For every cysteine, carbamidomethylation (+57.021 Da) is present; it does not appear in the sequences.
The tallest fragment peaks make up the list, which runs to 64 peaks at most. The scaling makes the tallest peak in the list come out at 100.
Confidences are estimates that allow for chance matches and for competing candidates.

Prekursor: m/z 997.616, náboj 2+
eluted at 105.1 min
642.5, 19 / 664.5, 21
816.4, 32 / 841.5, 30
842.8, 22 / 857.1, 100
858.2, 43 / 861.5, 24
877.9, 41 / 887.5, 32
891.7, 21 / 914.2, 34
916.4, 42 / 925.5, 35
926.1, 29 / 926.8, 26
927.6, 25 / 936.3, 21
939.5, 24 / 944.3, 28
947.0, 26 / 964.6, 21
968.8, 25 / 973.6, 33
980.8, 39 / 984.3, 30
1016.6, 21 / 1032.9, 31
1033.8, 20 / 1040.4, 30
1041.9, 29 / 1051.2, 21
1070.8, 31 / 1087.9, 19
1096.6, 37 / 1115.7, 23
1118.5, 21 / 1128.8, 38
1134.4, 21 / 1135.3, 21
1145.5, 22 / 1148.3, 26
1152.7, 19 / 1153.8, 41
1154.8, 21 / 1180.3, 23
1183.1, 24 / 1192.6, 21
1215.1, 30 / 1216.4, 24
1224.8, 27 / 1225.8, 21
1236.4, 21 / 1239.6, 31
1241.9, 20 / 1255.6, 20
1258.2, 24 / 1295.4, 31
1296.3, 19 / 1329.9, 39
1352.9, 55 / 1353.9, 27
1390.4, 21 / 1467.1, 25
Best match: MKVAVLGAAGGIGQALALLLK
ID confidence: 0.90
Alternatives: nothing close
Elemental formula: C91H164N24O23S | Observed mass: 1993.217 Da | Order not fixed by the main ion series: M1-L6, G7-A8, G11-K21
Assigned peaks: b(6) = 642.5; b(9) = 841.5; y(11) = 1096.6; y(12) = 1153.8; y(12) M+1 = 1154.8; y(13) = 1224.8; y(13) M+1 = 1225.8; y(15) = 1352.9; y(15) M+1 = 1353.9

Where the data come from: Peptides were produced with trypsin as the protease. The fragmentation method was CID, and the measurements were made on LTQ Orbitrap Elite. Fragment tolerance: 0.5 m/z.